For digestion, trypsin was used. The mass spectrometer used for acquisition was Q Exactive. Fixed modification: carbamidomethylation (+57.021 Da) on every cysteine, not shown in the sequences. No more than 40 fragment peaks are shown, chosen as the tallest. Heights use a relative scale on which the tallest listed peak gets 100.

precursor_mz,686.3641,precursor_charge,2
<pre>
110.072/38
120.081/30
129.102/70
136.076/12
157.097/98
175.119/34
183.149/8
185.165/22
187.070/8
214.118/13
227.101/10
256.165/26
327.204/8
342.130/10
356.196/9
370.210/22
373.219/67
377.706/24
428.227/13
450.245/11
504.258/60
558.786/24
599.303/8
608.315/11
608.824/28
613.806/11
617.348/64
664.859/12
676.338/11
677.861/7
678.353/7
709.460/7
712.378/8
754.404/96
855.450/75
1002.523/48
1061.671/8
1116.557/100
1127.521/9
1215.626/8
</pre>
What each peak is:
- y9, 1116.557
- b1, 157.097
- y6, 754.404
- y7, 855.450
- a1, 129.102
- y3, 373.219
- y5, 617.348
- y4, 504.258
- y8, 1002.523
- imm(H), 110.072
- y1, 175.119
- imm(F), 120.081
- b2, 256.165
- y6++, 377.706
- y9++, 558.786
- b3, 370.210
- int(VN), 214.118
- y7++, 428.227
- y10++, 608.315
- y3-NH3, 356.196
- b10++, 599.303
- y10, 1215.626
Hits:
#1 [Carbamyl]-LVNFTHIMPTR (confidence 45%)
#2 [Carbamyl]-LVNFTHLMPTR (confidence 45%)
The sequence fits with Ile and with Leu.